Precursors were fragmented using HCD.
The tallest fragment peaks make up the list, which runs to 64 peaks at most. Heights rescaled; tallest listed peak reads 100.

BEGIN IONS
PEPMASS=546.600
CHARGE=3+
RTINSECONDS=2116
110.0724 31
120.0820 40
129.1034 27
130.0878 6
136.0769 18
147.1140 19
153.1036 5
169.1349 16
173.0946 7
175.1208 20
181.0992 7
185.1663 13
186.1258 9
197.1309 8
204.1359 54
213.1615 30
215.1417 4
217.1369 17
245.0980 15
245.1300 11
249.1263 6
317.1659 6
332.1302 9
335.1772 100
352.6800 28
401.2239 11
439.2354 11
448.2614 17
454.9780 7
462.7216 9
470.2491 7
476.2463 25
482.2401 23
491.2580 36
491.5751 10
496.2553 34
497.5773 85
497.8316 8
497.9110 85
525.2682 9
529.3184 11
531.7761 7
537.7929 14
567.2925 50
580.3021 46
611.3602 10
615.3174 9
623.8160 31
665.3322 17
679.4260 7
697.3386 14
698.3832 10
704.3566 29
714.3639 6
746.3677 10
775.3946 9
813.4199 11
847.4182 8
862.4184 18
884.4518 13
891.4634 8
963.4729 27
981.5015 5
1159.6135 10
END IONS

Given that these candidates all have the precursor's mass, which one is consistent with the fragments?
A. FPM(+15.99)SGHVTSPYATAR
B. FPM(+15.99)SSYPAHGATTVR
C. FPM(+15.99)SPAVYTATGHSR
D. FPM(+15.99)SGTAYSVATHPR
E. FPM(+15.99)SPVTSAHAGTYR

E, which is FPM(+15.99)SPVTSAHAGTYR. Matches among the b and y ions: 5 for A, 5 for B, 8 for C, 5 for D and 15 for E.

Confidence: confident, 99%
Peak identities:
y14+++ iso1 497.9110
y14+++ 497.5773
y5 567.2925
y11++ 580.3021
imm. F 120.0820
y4 496.2553
imm. H 110.0724
y12++ 623.8160
y6 704.3566
y6++ 352.6800
y9 963.4729
y9++ 482.2401
y1 175.1208
y8 862.4184
imm. Y 136.0769
a2 217.1369
y13-CH4SO++ 665.3322
y13++ 697.3386
y3 439.2354
b2 245.1300
y11 1159.6135
internal PM(+15.99)S 332.1302
y7 775.3946
parent-CH4SO+++ 525.2682
y10++ 531.7761